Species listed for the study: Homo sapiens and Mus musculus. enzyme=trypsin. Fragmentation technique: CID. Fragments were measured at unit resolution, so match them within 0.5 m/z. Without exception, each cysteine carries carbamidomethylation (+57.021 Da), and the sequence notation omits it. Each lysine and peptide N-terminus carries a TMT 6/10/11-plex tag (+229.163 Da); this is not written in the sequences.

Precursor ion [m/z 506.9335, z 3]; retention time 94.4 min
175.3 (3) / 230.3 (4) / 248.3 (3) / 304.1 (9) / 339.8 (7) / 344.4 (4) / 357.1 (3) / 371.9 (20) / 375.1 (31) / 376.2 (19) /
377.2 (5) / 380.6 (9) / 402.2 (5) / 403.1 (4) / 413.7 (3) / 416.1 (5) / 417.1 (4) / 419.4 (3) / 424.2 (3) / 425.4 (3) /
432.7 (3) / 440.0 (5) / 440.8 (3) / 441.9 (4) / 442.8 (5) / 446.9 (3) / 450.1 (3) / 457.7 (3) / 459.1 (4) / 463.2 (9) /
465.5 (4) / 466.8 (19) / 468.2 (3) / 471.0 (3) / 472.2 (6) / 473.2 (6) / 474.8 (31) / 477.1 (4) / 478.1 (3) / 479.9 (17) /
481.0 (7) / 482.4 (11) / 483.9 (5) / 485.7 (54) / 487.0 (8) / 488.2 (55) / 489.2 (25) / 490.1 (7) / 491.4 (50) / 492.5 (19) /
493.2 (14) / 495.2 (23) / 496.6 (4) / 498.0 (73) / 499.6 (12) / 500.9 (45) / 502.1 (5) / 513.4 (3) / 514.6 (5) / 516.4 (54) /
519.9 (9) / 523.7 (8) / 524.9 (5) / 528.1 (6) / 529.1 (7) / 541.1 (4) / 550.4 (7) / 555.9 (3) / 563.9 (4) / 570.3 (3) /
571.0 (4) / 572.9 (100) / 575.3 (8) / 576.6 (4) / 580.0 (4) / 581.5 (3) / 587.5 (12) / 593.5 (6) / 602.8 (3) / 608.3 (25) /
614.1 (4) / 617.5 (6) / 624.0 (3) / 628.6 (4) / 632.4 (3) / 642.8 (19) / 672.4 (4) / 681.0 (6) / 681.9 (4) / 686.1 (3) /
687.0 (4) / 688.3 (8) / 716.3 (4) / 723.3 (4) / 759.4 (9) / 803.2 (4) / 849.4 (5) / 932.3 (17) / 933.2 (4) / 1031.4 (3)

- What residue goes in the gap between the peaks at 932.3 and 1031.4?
  Here the gap is 99.1, a match for valine (V) with its residue mass of 99.1.

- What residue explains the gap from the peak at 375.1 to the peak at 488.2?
  Taking the difference yields 113.1, in agreement with leucine or isoleucine (L/I), residue mass 113.1.

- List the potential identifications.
  ETDIDEVLAER (99%)

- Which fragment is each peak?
  304.1 [y2], 375.1 [y3], 466.8 [b6 2+], 488.2 [y4], 489.2 [y4 13C], 500.9 [precursor-H2O 3+], 516.4 [b7 2+], 572.9 [b8 2+], 575.3 [b3], 608.3 [b9 2+], 688.3 [b4], 716.3 [y6], 932.3 [b6], 933.2 [b6 13C], 1031.4 [b7]

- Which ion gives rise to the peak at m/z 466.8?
  The peak at m/z 466.8 belongs to b6 2+, i.e. the first 6 residues (ETDIDE), charge 2+.